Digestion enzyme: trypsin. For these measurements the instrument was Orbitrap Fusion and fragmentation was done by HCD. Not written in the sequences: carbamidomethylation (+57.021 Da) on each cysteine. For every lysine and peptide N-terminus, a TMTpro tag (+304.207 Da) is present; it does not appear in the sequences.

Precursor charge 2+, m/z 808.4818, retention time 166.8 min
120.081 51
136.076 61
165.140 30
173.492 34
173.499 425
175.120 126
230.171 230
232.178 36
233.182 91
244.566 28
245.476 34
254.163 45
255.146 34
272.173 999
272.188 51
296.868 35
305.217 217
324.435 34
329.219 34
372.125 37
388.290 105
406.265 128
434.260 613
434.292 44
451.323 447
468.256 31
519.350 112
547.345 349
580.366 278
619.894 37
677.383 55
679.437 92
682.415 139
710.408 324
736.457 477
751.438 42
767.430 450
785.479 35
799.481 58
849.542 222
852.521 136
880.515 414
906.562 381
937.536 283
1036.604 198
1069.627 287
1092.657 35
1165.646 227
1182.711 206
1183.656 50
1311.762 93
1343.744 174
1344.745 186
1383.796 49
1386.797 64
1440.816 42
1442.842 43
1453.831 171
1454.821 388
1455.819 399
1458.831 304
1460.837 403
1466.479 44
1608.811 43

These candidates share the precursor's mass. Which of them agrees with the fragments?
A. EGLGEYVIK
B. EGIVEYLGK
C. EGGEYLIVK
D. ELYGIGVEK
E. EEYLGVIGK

Answer: D

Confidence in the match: very high, 99%
Annotation: immonium Y (136.076), whole tag (305.217), a1 (406.265), b1 (434.260), y1-NH3 (434.292), y1 (451.323), a2 (519.350), b2 (547.345), y2 (580.366), y3 (679.437), a3 (682.415), b3 (710.408), y4 (736.457), b4 (767.430), prec-H2O++ (799.481), y5 (849.542), a5 (852.521), b5 (880.515), y6 (906.562), b6 (937.536), b7 (1036.604), y7 (1069.627), b8 (1165.646), y8 (1182.711)